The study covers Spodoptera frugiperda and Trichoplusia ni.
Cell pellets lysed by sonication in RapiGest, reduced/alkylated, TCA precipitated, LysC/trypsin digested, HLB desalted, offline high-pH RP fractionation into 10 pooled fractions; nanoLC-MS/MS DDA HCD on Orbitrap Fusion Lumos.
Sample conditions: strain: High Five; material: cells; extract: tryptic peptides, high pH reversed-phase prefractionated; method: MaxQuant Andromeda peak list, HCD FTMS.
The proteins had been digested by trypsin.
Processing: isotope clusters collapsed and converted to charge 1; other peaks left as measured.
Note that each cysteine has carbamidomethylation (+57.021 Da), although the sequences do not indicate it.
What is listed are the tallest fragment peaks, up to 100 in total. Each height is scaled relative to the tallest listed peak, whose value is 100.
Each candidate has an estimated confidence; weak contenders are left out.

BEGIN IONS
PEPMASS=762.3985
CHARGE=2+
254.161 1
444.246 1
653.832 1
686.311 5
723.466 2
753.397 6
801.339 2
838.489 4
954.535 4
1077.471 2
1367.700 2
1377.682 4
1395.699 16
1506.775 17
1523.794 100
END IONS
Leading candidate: RPETSDDRHVLAK 99%
Molecular formula: C63H106N22O22
Intensity explained: 78%
Source protein: Zinc finger RNA-binding protein isoform X1 (LOC113503285, A0A7E5WJM6)
Fragment annotation: prec 1523.794, prec-18^2 753.397, b6 686.311, y7 838.489, b12 1377.682, b7 801.339, b9-17 1077.471, y12 1367.700, y6 723.466, b11^2 653.832, b2 254.161